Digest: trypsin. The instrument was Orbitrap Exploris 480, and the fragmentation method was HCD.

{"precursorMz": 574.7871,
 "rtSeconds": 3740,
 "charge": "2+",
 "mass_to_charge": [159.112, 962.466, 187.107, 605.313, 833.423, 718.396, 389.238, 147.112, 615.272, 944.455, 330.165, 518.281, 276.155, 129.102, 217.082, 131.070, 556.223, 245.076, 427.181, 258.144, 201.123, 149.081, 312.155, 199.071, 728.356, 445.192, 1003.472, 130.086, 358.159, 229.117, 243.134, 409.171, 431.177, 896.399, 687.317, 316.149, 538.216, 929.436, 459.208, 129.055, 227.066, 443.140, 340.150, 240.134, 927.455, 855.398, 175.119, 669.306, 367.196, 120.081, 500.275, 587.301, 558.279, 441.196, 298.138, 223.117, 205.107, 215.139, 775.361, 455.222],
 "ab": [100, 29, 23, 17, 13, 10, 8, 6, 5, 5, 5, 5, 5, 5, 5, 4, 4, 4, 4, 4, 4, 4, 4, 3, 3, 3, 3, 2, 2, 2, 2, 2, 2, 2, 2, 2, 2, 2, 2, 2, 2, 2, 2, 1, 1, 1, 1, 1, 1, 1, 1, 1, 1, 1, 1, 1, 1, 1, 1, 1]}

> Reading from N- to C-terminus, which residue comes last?
Lysine, written K.

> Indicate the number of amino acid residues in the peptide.
It has 10 residues.

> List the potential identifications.
* SVEDISELEK - 0.99

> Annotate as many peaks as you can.
159.112 = a2; 962.466 = y8; 187.107 = b2; 605.313 = y5; 833.423 = y7; 718.396 = y6; 389.238 = y3; 147.112 = y1; 944.455 = y8-H2O; 330.165 = int. ISE; 518.281 = y4; 276.155 = y2; 129.102 = y1-H2O; 217.082 = int. SE; 245.076 = int. ED; 258.144 = y2-H2O; 201.123 = int. IS; 312.155 = int. ISE-H2O; 199.071 = int. SE-H2O; 445.192 = int. EDIS; 130.086 = y1-NH3; 358.159 = int. EDI; 229.117 = int. VE; 243.134 = int. EL; 431.177 = b4; 316.149 = b3; 459.208 = int. SELE; 227.066 = int. ED-H2O; 340.150 = int. EDI-H2O; 500.275 = y4-H2O; 587.301 = y5-H2O; 298.138 = b3-H2O; 215.139 = int. EL-CO